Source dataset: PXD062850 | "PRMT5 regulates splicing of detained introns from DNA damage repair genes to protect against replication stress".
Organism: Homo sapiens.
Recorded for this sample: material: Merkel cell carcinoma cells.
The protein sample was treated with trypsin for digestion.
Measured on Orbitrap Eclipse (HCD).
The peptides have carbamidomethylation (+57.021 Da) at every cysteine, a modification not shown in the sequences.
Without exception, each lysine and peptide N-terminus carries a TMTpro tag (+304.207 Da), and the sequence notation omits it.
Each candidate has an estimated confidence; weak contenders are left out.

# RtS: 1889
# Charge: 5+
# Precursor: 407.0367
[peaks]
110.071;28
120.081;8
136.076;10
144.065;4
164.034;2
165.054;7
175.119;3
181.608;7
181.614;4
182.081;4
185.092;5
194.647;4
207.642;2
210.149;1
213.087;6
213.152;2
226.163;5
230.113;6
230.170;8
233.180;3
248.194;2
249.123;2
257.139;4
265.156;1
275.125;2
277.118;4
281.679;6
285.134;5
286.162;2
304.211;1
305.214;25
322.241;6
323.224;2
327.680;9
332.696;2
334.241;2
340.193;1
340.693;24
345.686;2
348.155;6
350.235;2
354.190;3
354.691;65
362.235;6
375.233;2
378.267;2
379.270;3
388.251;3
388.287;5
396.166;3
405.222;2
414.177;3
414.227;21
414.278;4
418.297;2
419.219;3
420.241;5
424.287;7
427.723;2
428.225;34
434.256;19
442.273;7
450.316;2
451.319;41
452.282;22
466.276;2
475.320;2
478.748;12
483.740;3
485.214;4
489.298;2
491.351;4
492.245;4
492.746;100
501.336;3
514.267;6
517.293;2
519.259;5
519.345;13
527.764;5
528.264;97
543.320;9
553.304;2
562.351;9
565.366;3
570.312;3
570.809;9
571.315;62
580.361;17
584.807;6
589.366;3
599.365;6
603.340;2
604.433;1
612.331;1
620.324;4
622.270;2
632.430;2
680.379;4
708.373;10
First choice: EHHFEAIALVEK
Probability: 0.99
Other candidates: n/a
Chemical formula: C81[13C]14H149N19[15N]4O25; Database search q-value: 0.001; Source protein: Aflatoxin B1 aldehyde reductase member 2 (AKR7A2, O43488); Residues: 267-278; Protein's organism: Homo sapiens; Residues the ladder does not order: L9-V10
Peak assignments: 110.071 = imm. H | 120.081 = imm. F | 226.163 = y1(2+) | 249.123 = FE-28 internal | 257.139 = HF-28 internal | 275.125 = HH internal | 277.118 = FE internal | 281.679 = y2-18(2+) | 285.134 = HF internal | 286.162 = b2(2+) | 305.214 = tag ion | 345.686 = b3-18(2+) | 348.155 = FEA internal | 354.691 = b3(2+) | 388.251 = y4-17(2+) | 396.166 = HFE-18 internal | 414.177 = HFE internal | 419.219 = b4-18(2+) | 428.225 = b4(2+) | 434.256 = b1 | 451.319 = y1 | 483.740 = b5-18(2+) | 485.214 = HFEA internal | 492.746 = b5(2+) | 519.259 = b6-18(2+) | 528.264 = b6(2+) | 543.320 = a2 | 553.304 = b2-18 | 562.351 = y2-18 | 571.315 = b2 | 580.361 = y2 | 584.807 = b7(2+) | 620.324 = b8(2+) | 680.379 = a3 | 708.373 = b3